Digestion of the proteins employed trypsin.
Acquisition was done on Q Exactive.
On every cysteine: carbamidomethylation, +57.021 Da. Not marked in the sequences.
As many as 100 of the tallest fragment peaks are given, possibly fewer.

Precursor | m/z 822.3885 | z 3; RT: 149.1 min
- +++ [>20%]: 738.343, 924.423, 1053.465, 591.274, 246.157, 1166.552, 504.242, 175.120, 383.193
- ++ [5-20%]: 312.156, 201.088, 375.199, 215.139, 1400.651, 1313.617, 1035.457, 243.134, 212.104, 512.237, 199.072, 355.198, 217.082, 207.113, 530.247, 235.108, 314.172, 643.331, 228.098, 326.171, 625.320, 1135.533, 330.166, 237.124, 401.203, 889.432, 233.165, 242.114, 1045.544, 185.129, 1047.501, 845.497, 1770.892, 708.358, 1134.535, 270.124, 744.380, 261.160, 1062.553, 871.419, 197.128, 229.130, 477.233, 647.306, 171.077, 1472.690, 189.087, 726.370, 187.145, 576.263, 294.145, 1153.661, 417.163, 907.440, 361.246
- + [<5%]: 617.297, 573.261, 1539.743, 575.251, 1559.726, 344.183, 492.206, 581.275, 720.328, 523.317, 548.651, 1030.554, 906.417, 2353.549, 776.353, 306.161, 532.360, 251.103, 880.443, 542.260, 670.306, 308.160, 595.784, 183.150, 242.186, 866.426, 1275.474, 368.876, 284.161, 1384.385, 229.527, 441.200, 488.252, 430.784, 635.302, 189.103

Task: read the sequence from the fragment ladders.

The precursor sits at m/z 822.3885 with charge 3+, so the neutral mass is 2464.144 Da.

y series, read from the C-terminus, beginning at water plus a proton (19.018):
y1 175.120: +156.102 = R
y2 246.157: +71.037 = A
y3 375.199: +129.042 = E
y4 504.242: +129.043 = E
y5 591.274: +87.032 = S
y6 738.343: +147.069 = F
y7 924.423: +186.080 = W
y8 1053.465: +129.042 = E
y9 1166.552: +113.087 = L/I
y10 1313.617: +147.065 = F
y11 1400.651: +87.034 = S
Delta (MH+ - last y): 1064.50 = unidentified residues

With a proton (1.007) as the starting point, the b ladder from the N-terminus reads:
b2 217.082: +216.075 = a gap, perhaps D + T, or E + S
b3 330.166: +113.084 = L/I
b4 401.203: +71.037 = A
b5 530.247: +129.044 = E
b6 643.331: +113.084 = L/I
b7 744.380: +101.049 = T
b8 907.440: +163.060 = Y

Between the cleavages of b 907.440 and y 1400.651, by the precursor mass: 158.07 = a gap, perhaps A + S, or G + T

Sequence with mass gaps: [216.075 Da]LAELTY[158.07 Da]SFLEWFSEEAR. Read L as L or I.

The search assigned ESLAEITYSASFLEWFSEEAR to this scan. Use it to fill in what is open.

The gap of 216.075 is ES, calculated 216.075.
The gap of 158.07 is SA, calculated 158.069.
Whole peptide: calculated 2464.143 Da, measured 2464.144.

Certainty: 99%
Identified fragments: 738.343: y6 | 924.423: y7 | 1053.465: y8 | 591.274: y5 | 246.157: y2 | 1166.552: y9 | 504.242: y4 | 175.120: y1 | 383.193: b4-H2O | 312.156: b3-H2O | 201.088: internal-AE | 375.199: y3 | 215.139: internal-IT | 1400.651: y11 | 1313.617: y10 | 1035.457: y8-H2O | 243.134: internal-EI | 512.237: b5-H2O | 199.072: b2-H2O | 217.082: b2 | 207.113: internal-SF-CO | 530.247: b5 | 235.108: internal-SF | 314.172: internal-LAE | 643.331: b6 | 326.171: internal-EIT-H2O | 625.320: b6-H2O | 1135.533: b11-H2O isotope | 330.166: b3 | 401.203: b4 | 889.432: b8-H2O | 233.165: internal-FL-CO | 185.129: internal-LA | 1047.501: b10-H2O | 1134.535: b11-H2O | 744.380: b7 | 261.160: internal-FL | 197.128: internal-IT-H2O | 229.130: y2-NH3 | 477.233: internal-SFLE | 189.087: a2 | 726.370: b7-H2O | 187.145: internal-IT-CO | 417.163: internal-SEEA | 907.440: b8 | 573.261: y5-H2O | 344.183: internal-EIT | 720.328: y6-H2O | 906.417: y7-H2O | 251.103: internal-YS